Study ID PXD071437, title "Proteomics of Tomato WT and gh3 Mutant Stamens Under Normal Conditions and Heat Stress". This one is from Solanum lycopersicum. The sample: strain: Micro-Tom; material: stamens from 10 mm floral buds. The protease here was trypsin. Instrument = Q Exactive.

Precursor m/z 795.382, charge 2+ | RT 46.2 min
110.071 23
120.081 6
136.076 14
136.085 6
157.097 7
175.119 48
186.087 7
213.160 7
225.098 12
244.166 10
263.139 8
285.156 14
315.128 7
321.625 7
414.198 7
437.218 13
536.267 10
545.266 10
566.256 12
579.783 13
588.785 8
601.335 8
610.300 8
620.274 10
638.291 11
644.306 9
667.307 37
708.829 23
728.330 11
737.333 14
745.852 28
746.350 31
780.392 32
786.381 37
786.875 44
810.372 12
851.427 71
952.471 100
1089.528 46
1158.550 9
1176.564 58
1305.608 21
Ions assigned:
175.119,y1 +R
437.218,y3 +FD
566.256,y4 +E
667.307,y5 +T
780.392,y6 +L
851.427,y7 +A
952.471,y8 +T
1089.528,y9 +H
545.266,y9^2
1176.564,y10 +S
588.785,y10^2
1305.608,y11 +E
745.852,y13^2 +GQ
157.097,b2 +VG
285.156,b3 +Q
414.198,b4 +E
638.291,b6 +SH
810.372,b8 +TA
536.267,y9-H2O^2
1158.550,y10-H2O
579.783,y10-H2O^2
644.306,y11-H2O^2
708.829,y12-NH3^2
737.333,y13-NH3^2
620.274,b6-H2O
786.381,prec-H2O^2
786.875,prec-NH3^2
186.087,int(GQ)
225.098,int(SH)
315.128,int(GQE)
110.071,imm(H)
120.081,imm(F)
746.350,y13^2 isotope
Sequences that fit:
- VGQESHTALTEFDR | near certain
Elemental formula: C67H104N20O25 | Theoretical neutral mass: 1588.7481 Da | Intensity explained: 91% | Protein's organism: Solanum lycopersicum | Measured neutral mass: 1588.749 Da | Residues the ladder does not order: F12-D13